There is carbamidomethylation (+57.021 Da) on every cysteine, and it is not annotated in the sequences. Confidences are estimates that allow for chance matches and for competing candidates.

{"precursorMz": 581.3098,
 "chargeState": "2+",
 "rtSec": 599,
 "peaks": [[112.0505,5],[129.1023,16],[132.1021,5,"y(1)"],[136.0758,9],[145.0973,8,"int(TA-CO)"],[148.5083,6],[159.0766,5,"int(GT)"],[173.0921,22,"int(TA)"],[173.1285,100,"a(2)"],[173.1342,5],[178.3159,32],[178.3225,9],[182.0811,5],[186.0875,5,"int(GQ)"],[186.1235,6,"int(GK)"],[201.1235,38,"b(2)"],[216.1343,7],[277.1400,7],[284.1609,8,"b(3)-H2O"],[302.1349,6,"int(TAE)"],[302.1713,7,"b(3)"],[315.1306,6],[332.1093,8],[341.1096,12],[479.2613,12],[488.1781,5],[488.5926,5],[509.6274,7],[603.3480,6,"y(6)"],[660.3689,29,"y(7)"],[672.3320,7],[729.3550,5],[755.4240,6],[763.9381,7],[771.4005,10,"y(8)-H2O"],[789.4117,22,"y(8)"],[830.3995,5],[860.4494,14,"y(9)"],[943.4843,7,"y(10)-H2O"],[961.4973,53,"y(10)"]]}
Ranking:
* TVTAEGKGQGTL, 99%
Modified residues: none
Molecular formula: C48H84N14O19
Mass error: +1.1 ppm
Share of listed intensity explained: 66%
Cleavages seen: 6 of 11
Species: Homo sapiens
Precursor neutral mass: 1160.605 Da

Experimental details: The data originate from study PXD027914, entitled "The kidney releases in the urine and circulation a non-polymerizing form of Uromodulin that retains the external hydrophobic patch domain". Organism(s): Homo sapiens. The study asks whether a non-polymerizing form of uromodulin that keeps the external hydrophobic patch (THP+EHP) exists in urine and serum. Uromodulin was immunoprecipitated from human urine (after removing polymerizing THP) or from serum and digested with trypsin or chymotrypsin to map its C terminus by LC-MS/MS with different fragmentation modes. Sample conditions: method: Orbitrap Fusion Lumos, chymotrypsin digest, EThcD. Enzyme: chymotrypsin. The fragments were produced by HCD.